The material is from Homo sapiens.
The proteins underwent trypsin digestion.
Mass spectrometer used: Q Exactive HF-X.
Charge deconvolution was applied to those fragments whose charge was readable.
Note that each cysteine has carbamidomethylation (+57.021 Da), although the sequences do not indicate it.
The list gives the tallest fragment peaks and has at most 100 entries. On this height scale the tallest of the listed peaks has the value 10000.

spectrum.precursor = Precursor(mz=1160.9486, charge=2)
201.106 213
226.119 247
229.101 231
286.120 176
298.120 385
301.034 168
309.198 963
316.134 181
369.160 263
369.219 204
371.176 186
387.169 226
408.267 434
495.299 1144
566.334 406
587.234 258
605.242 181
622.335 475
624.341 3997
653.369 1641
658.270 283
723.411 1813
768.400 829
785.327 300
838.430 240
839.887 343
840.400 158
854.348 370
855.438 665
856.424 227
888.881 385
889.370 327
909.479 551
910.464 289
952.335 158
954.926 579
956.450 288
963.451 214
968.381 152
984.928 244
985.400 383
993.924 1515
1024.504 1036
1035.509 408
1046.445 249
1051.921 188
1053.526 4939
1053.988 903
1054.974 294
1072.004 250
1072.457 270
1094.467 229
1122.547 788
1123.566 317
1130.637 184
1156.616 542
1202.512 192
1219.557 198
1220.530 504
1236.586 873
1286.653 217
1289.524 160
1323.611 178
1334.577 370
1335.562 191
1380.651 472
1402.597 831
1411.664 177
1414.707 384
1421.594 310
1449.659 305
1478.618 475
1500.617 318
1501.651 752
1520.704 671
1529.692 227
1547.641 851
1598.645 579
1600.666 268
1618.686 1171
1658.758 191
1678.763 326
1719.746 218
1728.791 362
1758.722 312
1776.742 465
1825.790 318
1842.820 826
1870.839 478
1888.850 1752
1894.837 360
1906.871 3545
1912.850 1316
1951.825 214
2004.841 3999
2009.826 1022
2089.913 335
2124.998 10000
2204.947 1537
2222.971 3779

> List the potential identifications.
MSPMGTAS[Phospho]GSNS[Phospho]PTSDSASVQR[Label:13C(6)]
Confidence in the match: 0.98

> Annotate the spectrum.
1053.53 y10; 2004.84 y20-H3PO4; 653.37 y6; 1618.69 y16-H3PO4; 495.30 y4; 309.20 y2; 1236.59 y12-H3PO4; 1547.64 y15-H3PO4; 768.40 y7; 1122.55 y11-H3PO4; 855.44 y8; 1220.53 y11; 1478.62 y14; 1380.65 y14-H3PO4; 1776.74 y18-H3PO4; 408.27 y3; 1035.51 y10-H2O; 566.33 y5; 298.12 b3-H2O; 888.88 y18-H3PO4^2; 1334.58 y12; 889.37 b10-H3PO4; 1421.59 y13; 658.27 b7-H2O; 587.23 b6-H2O; 1046.45 y21-H3PO4^2; 387.17 internal PMGT; 1719.75 y17-H3PO4; 1202.51 y11-H2O; 1051.92 y20^2; 605.24 b6; 316.13 b3; 1323.61 y13-H3PO4

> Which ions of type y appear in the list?
y2, y3, y4, y5, y6, y7, y8, y10, y11, y12, y13, y14 and y20.

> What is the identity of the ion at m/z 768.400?
Assignment for m/z 768.400: y7, i.e. the last 7 residues (DSASVQR), charge 1+.

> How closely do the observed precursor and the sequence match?
A theoretical m/z of 1160.9495 puts the error at -0.8 ppm.